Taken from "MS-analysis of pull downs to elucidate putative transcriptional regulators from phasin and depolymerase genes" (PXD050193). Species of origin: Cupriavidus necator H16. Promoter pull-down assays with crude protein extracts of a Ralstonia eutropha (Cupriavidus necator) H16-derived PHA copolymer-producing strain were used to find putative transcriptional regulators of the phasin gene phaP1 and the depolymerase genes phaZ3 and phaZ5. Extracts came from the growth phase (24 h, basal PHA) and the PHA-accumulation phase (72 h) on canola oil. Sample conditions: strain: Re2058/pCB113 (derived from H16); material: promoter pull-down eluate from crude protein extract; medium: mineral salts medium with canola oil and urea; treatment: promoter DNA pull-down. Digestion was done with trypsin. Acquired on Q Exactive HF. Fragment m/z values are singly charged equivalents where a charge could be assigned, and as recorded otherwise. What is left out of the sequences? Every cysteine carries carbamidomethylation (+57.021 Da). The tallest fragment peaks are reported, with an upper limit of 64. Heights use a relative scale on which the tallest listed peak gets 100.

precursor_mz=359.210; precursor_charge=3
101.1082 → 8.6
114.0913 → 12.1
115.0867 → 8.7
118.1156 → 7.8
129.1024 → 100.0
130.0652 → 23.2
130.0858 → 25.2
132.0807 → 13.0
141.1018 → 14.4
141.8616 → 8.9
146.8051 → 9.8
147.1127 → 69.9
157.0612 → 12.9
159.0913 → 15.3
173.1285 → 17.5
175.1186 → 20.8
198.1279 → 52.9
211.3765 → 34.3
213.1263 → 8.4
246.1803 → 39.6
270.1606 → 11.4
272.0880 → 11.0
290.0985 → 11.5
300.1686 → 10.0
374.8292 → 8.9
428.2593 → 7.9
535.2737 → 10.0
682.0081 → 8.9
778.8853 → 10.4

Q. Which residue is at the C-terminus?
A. Lysine (K)

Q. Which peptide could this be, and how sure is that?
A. KIWLSSDVK
Match confidence: 99%

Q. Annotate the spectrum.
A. [(101.1082, "a1+"), (129.1024, "y1-H2O+"), (130.0858, "y1-NH3+"), (147.1127, "y1+"), (159.0913, "imm(W)"), (246.1803, "y2+"), (272.0880, "int SSD-H2O"), (290.0985, "int SSD"), (428.2593, "b3+"), (535.2737, "y5+")]

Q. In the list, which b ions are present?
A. b3.

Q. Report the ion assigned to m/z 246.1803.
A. The peak at m/z 246.1803 belongs to y2+, i.e. the last 2 residues (VK), charge 1+.

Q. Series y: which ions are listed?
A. y1, y2 and y5.

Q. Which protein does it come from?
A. OmpW family protein (ompW2, Q0K538), residues 182 to 190.